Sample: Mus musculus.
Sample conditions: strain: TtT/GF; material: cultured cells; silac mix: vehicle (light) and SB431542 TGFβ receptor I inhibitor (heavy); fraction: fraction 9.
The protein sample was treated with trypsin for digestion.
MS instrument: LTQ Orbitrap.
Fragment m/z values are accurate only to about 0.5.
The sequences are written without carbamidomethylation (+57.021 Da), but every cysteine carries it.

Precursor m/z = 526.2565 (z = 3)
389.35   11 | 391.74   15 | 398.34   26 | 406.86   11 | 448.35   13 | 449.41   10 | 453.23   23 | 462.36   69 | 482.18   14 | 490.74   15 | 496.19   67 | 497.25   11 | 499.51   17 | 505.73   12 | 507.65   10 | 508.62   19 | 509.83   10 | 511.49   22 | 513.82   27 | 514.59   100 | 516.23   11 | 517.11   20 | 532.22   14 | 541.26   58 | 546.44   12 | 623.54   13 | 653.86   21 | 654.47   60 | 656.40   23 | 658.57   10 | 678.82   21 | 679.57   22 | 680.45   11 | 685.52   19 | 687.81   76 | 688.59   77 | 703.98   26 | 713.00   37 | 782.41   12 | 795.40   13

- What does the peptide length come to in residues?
  It contains 15 residues.

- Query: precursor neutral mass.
  Neutral mass = 3 × (m/z − 1.00728) = 1575.748 Da.

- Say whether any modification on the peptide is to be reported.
  Yes, the peptide carries a heavy SILAC label on K15.

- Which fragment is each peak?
    654.47 y6
  782.41 y7
  391.74 y7++
  541.26 y10++
  496.19 b5
  795.40 b8
  398.34 b8++
  462.36 b9++
  490.74 b10++
  713.00 b14++
  656.40 b13++ or y12++
  497.25 b5 iso1

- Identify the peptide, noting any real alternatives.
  {"AGHMVPSDQGEMALK(+6.02)": "99%"}

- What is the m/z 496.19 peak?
  m/z 496.19, ion b5, the first 5 residues (AGHMV), charge 1+.

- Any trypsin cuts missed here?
  Missed sites: 0.

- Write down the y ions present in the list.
  y6, y7 and y10.